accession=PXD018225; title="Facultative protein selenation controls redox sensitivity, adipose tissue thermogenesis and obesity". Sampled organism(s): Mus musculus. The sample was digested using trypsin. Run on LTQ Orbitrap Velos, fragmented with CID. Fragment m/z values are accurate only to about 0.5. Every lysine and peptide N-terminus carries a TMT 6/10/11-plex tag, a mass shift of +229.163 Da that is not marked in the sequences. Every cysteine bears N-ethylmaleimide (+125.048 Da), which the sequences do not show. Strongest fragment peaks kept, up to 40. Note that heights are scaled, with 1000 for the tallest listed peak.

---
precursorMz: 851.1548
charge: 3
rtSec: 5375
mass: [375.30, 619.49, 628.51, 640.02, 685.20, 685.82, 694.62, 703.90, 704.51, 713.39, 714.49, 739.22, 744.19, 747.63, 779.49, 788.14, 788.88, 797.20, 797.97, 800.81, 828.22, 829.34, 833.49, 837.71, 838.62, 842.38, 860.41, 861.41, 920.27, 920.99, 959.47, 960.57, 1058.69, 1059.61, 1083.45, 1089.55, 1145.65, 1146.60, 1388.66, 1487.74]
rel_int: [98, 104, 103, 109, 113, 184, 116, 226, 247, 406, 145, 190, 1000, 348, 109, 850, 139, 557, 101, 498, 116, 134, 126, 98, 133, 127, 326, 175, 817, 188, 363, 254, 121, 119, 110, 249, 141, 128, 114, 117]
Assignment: HPILQFAQNQSVVFPQITVR, probability 0.90
Modifications: only the fixed ones | Elemental formula: C115[13C]4H188N31[15N]O30 | Calculated mass: 2550.4274 Da | Error: +6.0 ppm | Explained intensity: 60% | Cleavages seen: 8 of 19 | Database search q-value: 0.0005 | Precursor neutral mass: 2550.443 Da | Order taken from the database: H1-Q8, P15-I17, T18-R20
Fragment matches: 375.30 is y3 | 628.51 is y11-H2O++ | 640.02 is b9++ | 694.62 is y12++ | 703.90 is b10++ | 713.39 is y6 | 714.49 is y6 isotope | 747.63 is b11++ | 788.14 is b12-H2O++ | 797.20 is b12++ | 837.71 is b13-H2O++ | 842.38 is y7-H2O | 860.41 is y7 | 861.41 is y7 isotope | 920.27 is b14++ | 959.47 is y8 | 960.57 is y8 isotope | 1058.69 is y9 | 1089.55 is b17++ | 1145.65 is y10 | 1388.66 is b10-H2O